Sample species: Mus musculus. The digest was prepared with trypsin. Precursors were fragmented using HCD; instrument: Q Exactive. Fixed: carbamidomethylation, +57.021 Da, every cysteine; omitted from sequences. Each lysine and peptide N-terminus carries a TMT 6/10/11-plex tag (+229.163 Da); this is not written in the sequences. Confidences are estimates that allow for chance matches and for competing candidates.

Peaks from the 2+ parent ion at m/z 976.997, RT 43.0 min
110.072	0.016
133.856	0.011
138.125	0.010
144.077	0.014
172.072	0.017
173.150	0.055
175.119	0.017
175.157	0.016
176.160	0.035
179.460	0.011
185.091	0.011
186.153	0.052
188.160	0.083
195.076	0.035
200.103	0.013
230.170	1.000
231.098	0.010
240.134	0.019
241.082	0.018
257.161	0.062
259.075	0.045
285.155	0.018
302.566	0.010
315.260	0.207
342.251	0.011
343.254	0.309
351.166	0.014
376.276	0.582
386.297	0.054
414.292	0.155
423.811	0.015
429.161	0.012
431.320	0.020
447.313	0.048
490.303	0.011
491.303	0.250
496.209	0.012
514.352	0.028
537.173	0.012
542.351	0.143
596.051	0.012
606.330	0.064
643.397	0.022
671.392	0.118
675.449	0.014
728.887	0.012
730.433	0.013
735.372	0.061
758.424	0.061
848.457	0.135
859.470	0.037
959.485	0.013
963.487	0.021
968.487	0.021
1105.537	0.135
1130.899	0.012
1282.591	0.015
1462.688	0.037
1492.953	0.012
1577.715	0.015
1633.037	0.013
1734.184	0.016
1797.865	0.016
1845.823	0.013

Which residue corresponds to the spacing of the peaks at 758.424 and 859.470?
A difference of 101.046 is observed; it matches threonine (T), residue mass 101.048.

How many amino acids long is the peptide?
Number of residues: 13.

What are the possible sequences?
LAQESTMDIEN(deam)DK
Chance of being right: 99%

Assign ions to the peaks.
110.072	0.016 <unassigned>
133.856	0.011 <unassigned>
138.125	0.010 <unassigned>
144.077	0.014 <unassigned>
172.072	0.017 <unassigned>
173.150	0.055 <unassigned>
175.119	0.017 <unassigned>
175.157	0.016 <unassigned>
176.160	0.035 <unassigned>
179.460	0.011 <unassigned>
185.091	0.011 <unassigned>
186.153	0.052 <unassigned>
188.160	0.083 <unassigned>
195.076	0.035 <unassigned>
200.103	0.013 <internal-AQ>
230.170	1.000 <cleaved tag>
231.098	0.010 <unassigned>
240.134	0.019 <unassigned>
241.082	0.018 <unassigned>
257.161	0.062 <unassigned>
259.075	0.045 <unassigned>
285.155	0.018 <unassigned>
302.566	0.010 <unassigned>
315.260	0.207 <a1>
342.251	0.011 <unassigned>
343.254	0.309 <b1>
351.166	0.014 <unassigned>
376.276	0.582 <y1>
386.297	0.054 <a2>
414.292	0.155 <b2>
423.811	0.015 <unassigned>
429.161	0.012 <unassigned>
431.320	0.020 <unassigned>
447.313	0.048 <unassigned>
490.303	0.011 <unassigned>
491.303	0.250 <y2>
496.209	0.012 <unassigned>
514.352	0.028 <a3>
537.173	0.012 <unassigned>
542.351	0.143 <b3>
596.051	0.012 <unassigned>
606.330	0.064 <y3>
643.397	0.022 <a4>
671.392	0.118 <b4>
675.449	0.014 <unassigned>
728.887	0.012 <unassigned>
730.433	0.013 <a5>
735.372	0.061 <y4>
758.424	0.061 <b5>
848.457	0.135 <y5>
859.470	0.037 <b6>
959.485	0.013 <unassigned>
963.487	0.021 <y6>
968.487	0.021 <p-NH3++>
1105.537	0.135 <b8>
1130.899	0.012 <unassigned>
1282.591	0.015 <unassigned>
1462.688	0.037 <b11>
1492.953	0.012 <unassigned>
1577.715	0.015 <b12>
1633.037	0.013 <unassigned>
1734.184	0.016 <unassigned>
1797.865	0.016 <unassigned>
1845.823	0.013 <unassigned>

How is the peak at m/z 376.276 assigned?
The m/z 376.276 peak is y1, meaning the last residue (K), charge 1+.

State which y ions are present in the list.
y1, y2, y3, y4, y5 and y6.

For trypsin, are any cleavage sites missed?
Zero.

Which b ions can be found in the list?
b1, b2, b3, b4, b5, b6, b8, b11 and b12.